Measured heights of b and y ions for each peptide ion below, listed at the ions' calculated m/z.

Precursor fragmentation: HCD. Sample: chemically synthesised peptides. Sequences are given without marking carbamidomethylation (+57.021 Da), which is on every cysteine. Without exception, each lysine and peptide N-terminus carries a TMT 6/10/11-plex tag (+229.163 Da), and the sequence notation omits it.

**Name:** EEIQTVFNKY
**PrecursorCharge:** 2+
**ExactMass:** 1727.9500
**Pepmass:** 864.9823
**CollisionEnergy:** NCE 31
mz,Relative,ion
359.213,450,b1
488.255,960,b2
539.339,340,y2
601.339,650,b3
653.382,510,y3
729.398,700,b4
774.445,780,b9(2+)
800.450,1000,y4
830.446,680,b5
899.519,450,y5
929.514,650,b6
1000.567,630,y6
1076.583,340,b7
1128.625,610,y7
1190.625,240,b8
1241.709,410,y8
1370.752,330,y9

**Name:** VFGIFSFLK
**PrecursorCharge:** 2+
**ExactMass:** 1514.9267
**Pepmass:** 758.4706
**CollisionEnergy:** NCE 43
mz,Relative,ion
329.239,980,b1
376.276,750,y1
476.307,370,b2
489.360,290,y2
533.328,1000,b3
636.428,220,y3
646.413,530,b4
723.460,370,y4
793.481,290,b5
870.529,310,y5
880.513,300,b6
1027.581,60,b7
1040.634,160,y7
1187.703,210,y8

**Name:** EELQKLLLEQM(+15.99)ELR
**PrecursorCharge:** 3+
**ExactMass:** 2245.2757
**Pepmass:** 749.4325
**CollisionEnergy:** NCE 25
mz,Relative,ion
175.119,200,y1
288.203,1000,y2
600.374,600,b6(2+)
656.916,800,b7(2+)
692.340,200,y5
713.458,600,b8(2+)
777.979,600,b9(2+)
934.466,200,y7
980.047,1000,b12(2+)
1036.589,400,b13(2+)
1047.550,200,y8

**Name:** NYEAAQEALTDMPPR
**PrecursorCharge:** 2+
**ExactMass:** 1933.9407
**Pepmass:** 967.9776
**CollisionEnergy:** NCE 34
mz,Relative,ion
175.119,53,y1
344.213,211,b1
369.224,237,y3
500.265,1000,y4
507.276,105,b2
636.319,237,b3
707.356,132,b4
778.393,105,b5
829.424,26,y7
900.461,105,y8
906.452,79,b6
1029.503,53,y9
1035.495,132,b7
1106.532,105,b8
1157.562,26,y10
1219.616,53,b9
1228.599,79,y11
1299.636,105,y12
1428.679,26,y13
1435.690,263,b11
1566.731,53,b12
1591.742,53,y14

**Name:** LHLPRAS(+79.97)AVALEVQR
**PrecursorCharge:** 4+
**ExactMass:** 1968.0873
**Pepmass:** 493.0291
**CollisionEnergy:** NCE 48
mz,Relative,ion
175.119,910,y1
240.660,230,b2(2+)
282.855,20,b5(3+)
297.202,100,b3(2+)
303.178,300,y2
343.254,840,b1
345.729,20,b4(2+)
402.246,680,y3
423.779,450,b5(2+)
459.298,80,b6(2+)
480.313,1000,b2
531.289,720,y4
593.397,340,b3
627.850,20,b9(2+)
644.373,270,y5
715.410,240,y6
814.478,20,y7
885.515,20,y8

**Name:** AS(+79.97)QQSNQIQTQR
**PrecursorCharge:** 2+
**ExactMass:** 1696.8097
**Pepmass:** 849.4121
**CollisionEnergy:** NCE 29
mz,Relative,ion
175.119,850,y1
301.207,1000,b1
303.178,310,y2
404.225,690,y3
468.206,460,b2
532.284,700,y4
596.264,190,b3
645.368,210,y5
724.323,400,b4
773.426,310,y6
887.469,350,y7
974.501,480,y8
1053.456,260,b7
1102.560,400,y9
1166.540,310,b8
1230.619,890,y10
1294.599,290,b9

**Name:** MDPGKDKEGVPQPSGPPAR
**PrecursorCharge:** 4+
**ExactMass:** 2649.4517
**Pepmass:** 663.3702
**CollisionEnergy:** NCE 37
mz,Relative,ion
175.119,190,y1
246.156,10,y2
341.188,100,y7(2+)
343.209,20,y3
361.211,80,b1
440.262,90,y4
453.743,40,y9(2+)
476.238,1000,b2
487.290,30,b7(3+)
494.289,20,b5(2+)
497.283,150,y5
530.304,80,b8(3+)
549.311,200,b9(3+)
551.802,150,b6(2+)
582.334,330,b10(3+)
584.315,170,y6
614.685,60,b11(3+)
657.371,310,b12(3+)
681.368,920,y7
718.733,30,b14(3+)
725.748,300,y17(3+)
730.431,10,b7(2+)
737.740,30,b15(3+)
764.090,10,y18(3+)
774.938,100,y13(2+)
794.952,90,b8(2+)
802.442,10,b17(3+)
809.426,70,y8
823.463,120,b9(2+)
826.121,60,b18(3+)
832.452,480,y14(2+)
872.997,130,b10(2+)
906.479,450,y9
985.553,50,b12(2+)
1005.548,10,y10
1062.569,50,y11
1102.597,20,b6
1191.612,10,y12

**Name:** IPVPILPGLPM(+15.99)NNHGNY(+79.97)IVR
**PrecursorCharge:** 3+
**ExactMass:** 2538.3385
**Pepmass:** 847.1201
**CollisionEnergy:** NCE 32
mz,Relative,ion
175.119,200,y1
274.187,40,y2
343.254,1000,b1
387.271,40,y3
440.307,30,b2
469.716,90,y7(2+)
526.737,30,y8(2+)
539.375,680,b3
583.759,60,y9(2+)
630.301,20,y4
636.428,20,b4
705.803,800,y11(2+)
744.344,40,y5
749.512,650,b5
762.345,40,y12(2+)
801.365,290,y6
839.382,500,y14(2+)
862.596,790,b6
869.997,30,b14(2+)
895.924,70,y15(2+)
938.424,120,y7
1000.992,80,y17(2+)
1016.671,170,b8
1052.467,50,y8
1099.053,60,y19(2+)
1129.755,270,b9
1166.510,50,y9
1183.121,10,b19(2+)
1410.598,190,y11
1580.704,40,y13
1677.757,90,y14

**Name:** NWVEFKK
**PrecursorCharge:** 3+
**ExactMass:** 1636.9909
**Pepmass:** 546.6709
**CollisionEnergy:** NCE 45
mz,Relative,ion
344.213,1000,b1
367.270,40,y2(2+)
376.276,560,y1
440.805,130,y3(2+)
505.326,160,y4(2+)
530.292,620,b2
554.860,130,y5(2+)
629.361,330,b3
631.869,30,b6(2+)
647.900,120,y6(2+)
733.534,50,y2
758.403,400,b4
880.602,80,y3
905.472,120,b5
1009.645,120,y4
1108.713,60,y5

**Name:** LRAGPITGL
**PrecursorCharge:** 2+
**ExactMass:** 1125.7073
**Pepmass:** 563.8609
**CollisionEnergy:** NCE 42
mz,Relative,ion
132.102,553,y1
189.123,790,y2
290.171,237,y3
314.211,316,b4(2+)
343.254,184,b1
362.737,1000,b5(2+)
419.279,421,b6(2+)
469.803,237,b7(2+)
498.314,316,b8(2+)
499.355,158,b2
500.308,79,y5
557.329,26,y6
570.393,53,b3
627.414,158,b4
724.467,158,b5
784.468,105,y8
837.551,158,b6
938.598,26,b7
995.620,53,b8